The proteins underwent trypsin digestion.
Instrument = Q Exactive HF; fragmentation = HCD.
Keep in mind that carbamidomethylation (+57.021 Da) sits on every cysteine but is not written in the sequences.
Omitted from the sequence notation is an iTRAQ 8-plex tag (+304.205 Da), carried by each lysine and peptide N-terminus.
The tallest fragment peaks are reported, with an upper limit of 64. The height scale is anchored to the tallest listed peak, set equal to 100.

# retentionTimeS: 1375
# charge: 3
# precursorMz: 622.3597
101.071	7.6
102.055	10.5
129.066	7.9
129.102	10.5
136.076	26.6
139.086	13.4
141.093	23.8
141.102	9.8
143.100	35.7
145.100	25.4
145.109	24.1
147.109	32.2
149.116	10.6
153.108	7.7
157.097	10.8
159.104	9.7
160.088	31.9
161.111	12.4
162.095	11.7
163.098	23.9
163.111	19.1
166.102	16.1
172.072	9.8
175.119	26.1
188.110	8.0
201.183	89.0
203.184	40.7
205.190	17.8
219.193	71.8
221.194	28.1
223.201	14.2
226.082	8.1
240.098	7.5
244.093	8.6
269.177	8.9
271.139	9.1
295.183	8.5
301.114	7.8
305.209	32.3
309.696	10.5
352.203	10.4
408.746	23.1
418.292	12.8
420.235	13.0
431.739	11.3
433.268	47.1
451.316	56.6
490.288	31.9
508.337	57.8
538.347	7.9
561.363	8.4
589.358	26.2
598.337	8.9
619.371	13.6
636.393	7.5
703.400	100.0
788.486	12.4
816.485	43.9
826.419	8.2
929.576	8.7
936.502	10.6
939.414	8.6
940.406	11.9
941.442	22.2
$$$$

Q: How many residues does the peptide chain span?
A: It has 12 residues.

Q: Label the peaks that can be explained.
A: 451.316 = y1 +K | 508.337 = y2 +G | 636.393 = y3 +Q | 936.502 = y6 +GNE | 433.268 = b1 +Q | 490.288 = b2 +G | 589.358 = b3 +V | 703.400 = b4 +N | 816.485 = b5 +I | 929.576 = b6 +L | 619.371 = y3-NH3 | 561.363 = a3 | 788.486 = a5 | 271.139 = int(GVN) | 301.114 = int(GNE) | 101.071 = imm. Q | 102.055 = imm. E | 305.209 = cleaved tag

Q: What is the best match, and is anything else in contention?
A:
1) QGVNILGNEQGK (99%)

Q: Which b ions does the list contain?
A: b1, b2, b3, b4, b5 and b6.